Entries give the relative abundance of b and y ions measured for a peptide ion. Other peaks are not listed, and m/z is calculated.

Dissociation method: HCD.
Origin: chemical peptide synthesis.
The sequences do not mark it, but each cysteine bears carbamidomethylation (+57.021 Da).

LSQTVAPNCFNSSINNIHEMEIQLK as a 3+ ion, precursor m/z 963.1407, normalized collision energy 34
147.113 999 y1
201.123 764 b2
260.197 576 y2
329.182 449 b3
388.255 277 y3
430.230 245 b4
761.423 513 y6
890.465 435 y7
1027.524 715 y8
1038.996 311 y17^2
1144.544 881 y19^2
1180.062 523 y20^2
1254.651 405 y10
1368.694 276 y11
1481.778 290 y12
1655.842 333 y14

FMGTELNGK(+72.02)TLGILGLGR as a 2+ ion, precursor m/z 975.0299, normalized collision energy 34
175.119 199 y1
232.140 248 y2
279.116 170 b2
336.138 111 b3
345.224 91 y3
402.246 454 y4
437.185 58 b4
515.330 460 y5
566.228 33 b5
628.414 103 y6
679.312 38 b6
685.436 558 y7
793.355 42 b7
798.520 334 y8
850.376 45 b8
899.567 687 y9
1099.683 248 y10
1156.705 863 y11
1270.748 999 y12
1383.832 556 y13
1512.874 238 y14
1613.922 45 y15
1670.944 195 y16

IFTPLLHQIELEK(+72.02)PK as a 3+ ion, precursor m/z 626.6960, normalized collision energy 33
147.113 168 y1
244.166 999 y2
261.160 869 b2
362.207 165 b3
444.282 397 y3
573.324 174 y4
597.330 523 y9^2
653.872 268 y10^2
686.408 307 y5
710.414 172 y11^2
758.940 986 y12^2
809.464 684 y13^2
815.451 623 y6
882.998 127 y14^2
928.535 469 y7
1056.594 500 y8
1193.652 645 y9
1306.737 133 y10
1419.821 53 y11

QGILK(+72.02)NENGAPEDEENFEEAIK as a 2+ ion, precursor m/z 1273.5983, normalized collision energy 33
147.113 165 y1
186.087 201 b2
260.197 119 y2
299.171 531 b3
331.234 177 y3
412.255 184 b4
460.277 199 y4
589.319 250 y5
736.388 185 y6
850.430 146 y7
979.473 108 y8
1097.559 128 b10
1108.516 174 y9
1449.638 999 y12
1520.675 79 y13
1577.697 146 y14
1691.740 120 y15
1934.825 112 y17

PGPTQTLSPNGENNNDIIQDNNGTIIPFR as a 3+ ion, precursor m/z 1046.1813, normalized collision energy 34
155.081 12 b2
175.119 190 y1
322.187 33 y2
353.182 47 b4
419.240 999 y3
481.241 100 b5
532.324 250 y4
582.288 41 b6
645.408 76 y5
695.372 145 b7
746.456 26 y6
782.404 189 b8
803.477 116 y7
917.520 59 y8
993.500 47 b10
1031.563 142 y9
1129.543 24 y20^2
1146.590 181 y10
1179.564 67 b12
1274.649 250 y11
1293.607 16 b13
1387.733 205 y12
1407.650 19 b14
1500.817 46 y13
1521.693 19 b15
1615.844 21 y14
1636.720 57 b16
1749.804 29 b17
1862.888 18 b18

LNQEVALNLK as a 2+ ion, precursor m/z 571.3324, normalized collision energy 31
147.113 402 y1
228.134 706 b2
260.197 161 y2
356.193 252 b3
374.240 397 y3
457.769 57 y8^2
485.235 90 b4
487.324 382 y4
514.790 23 y9^2
558.361 999 y5
584.304 44 b5
655.341 65 b6
657.429 811 y6
786.472 648 y7
882.468 36 b8
914.531 306 y8
995.552 12 b9
1028.573 189 y9

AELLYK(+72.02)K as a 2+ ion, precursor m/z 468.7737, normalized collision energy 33
147.113 121 y1
201.087 999 b2
312.192 31 y4^2
314.171 225 b3
347.229 849 y2
510.292 899 y3
590.318 40 b5
623.376 619 y4
736.460 563 y5

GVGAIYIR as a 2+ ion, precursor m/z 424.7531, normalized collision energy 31
157.097 318 b2
175.119 347 y1
214.119 171 b3
282.679 26 y4^2
285.156 70 b4
288.203 166 y2
398.240 6 b5
451.266 240 y3
561.303 7 b6
564.350 251 y4
635.388 94 y5
674.387 12 b7
692.409 999 y6

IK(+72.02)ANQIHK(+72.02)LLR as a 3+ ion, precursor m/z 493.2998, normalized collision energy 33
175.119 379 y1
288.203 144 y2
314.207 163 b2
369.735 237 y5^2
385.245 33 b3
401.287 257 y3
426.277 75 y6^2
490.306 81 y7^2
539.306 44 b8^2
547.327 196 y8^2
582.846 473 y9^2
601.403 399 y4
627.346 80 b5
682.904 411 y10^2
738.462 999 y5
851.546 315 y6
979.605 134 y7
1077.605 53 b8
1093.648 136 y8
1164.685 93 y9

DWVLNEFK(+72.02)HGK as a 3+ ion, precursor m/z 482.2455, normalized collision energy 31
147.113 182 y1
171.100 34 y3^2
204.134 366 y2
302.114 999 b2
341.193 661 y3
344.692 4 y5^2
401.182 107 b3
409.214 86 y6^2
466.235 834 y7^2
514.266 191 b4
522.777 624 y8^2
541.309 269 y4
572.311 802 y9^2
621.301 11 b9^2
628.309 17 b5
649.812 12 b10^2
688.378 368 y5
817.420 458 y6
931.463 687 y7
1044.547 107 y8

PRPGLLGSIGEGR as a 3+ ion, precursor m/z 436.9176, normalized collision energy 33
175.119 220 y1
204.621 14 b4^2
232.140 303 y2
254.161 203 b2
266.148 17 y5^2
317.705 42 b6^2
346.216 73 b7^2
361.183 71 y3
389.732 34 b8^2
408.235 134 b4
418.204 999 y4
446.274 24 b9^2
521.319 582 b5
531.289 205 y5
606.346 9 y12^2
618.321 161 y6
634.404 117 b6
675.342 478 y7
691.425 181 b7
778.457 147 b8
788.426 33 y8

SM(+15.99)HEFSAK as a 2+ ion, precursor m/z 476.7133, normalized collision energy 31
147.113 698 y1
218.150 180 y2
235.075 276 b2
305.182 147 y3
324.626 5 b5^2
359.680 924 y6^2
368.142 12 b6^2
372.134 139 b3
433.197 110 y7^2
452.250 365 y4
501.176 245 b4
581.293 447 y5
648.245 108 b5
718.352 999 y6
735.277 89 b6
806.314 29 b7
865.387 9 y7